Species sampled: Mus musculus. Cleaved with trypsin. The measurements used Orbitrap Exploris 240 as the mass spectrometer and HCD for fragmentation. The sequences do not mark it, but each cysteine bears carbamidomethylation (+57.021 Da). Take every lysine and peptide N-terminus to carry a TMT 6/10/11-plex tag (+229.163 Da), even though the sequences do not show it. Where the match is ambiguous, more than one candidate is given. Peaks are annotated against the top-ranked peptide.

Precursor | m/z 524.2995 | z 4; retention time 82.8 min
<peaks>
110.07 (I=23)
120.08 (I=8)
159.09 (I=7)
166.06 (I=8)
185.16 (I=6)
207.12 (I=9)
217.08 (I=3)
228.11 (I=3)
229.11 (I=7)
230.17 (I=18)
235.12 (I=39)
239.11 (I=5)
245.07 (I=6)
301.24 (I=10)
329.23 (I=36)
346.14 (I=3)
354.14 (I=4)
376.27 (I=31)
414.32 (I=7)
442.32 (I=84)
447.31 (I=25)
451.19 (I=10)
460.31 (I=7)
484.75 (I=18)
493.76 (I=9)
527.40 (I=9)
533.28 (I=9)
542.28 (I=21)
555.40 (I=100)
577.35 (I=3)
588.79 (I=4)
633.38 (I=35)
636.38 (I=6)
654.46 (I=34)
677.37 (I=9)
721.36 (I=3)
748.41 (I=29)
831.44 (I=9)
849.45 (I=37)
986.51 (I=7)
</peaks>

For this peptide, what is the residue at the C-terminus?
Lysine, written K.

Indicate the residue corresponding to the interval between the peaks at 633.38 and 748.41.
The step is 115.03; aspartate (D) has residue mass 115.03 and matches it.

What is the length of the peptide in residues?
The peptide is 14 residues long.

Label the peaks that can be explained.
376.27 y1 | 447.31 y2 | 633.38 y3 | 748.41 y4 | 849.45 y5 | 986.51 y6 | 493.76 y6^2 | 542.28 y7^2 | 329.23 b1 | 442.32 b2 | 555.40 b3 | 654.46 b4 | 831.44 y5-H2O | 484.75 y6-H2O^2 | 533.28 y7-H2O^2 | 301.24 a1 | 414.32 a2 | 527.40 a3 | 207.12 PH-CO internal | 217.08 TD internal | 229.11 ID internal | 235.12 PH internal | 239.11 HT internal | 245.07 DE internal | 354.14 HTD internal | 451.19 PHTD internal | 110.07 immonium H | 159.09 immonium W | 230.17 intact tag

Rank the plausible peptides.
1. VLLVIDEPHTDWAK (prob. 0.99)

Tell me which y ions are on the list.
y1, y2, y3, y4, y5, y6 and y7.

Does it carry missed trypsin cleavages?
None.

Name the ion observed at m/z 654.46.
The peak at m/z 654.46 is b4: the first 4 residues (VLLV), charge 1+.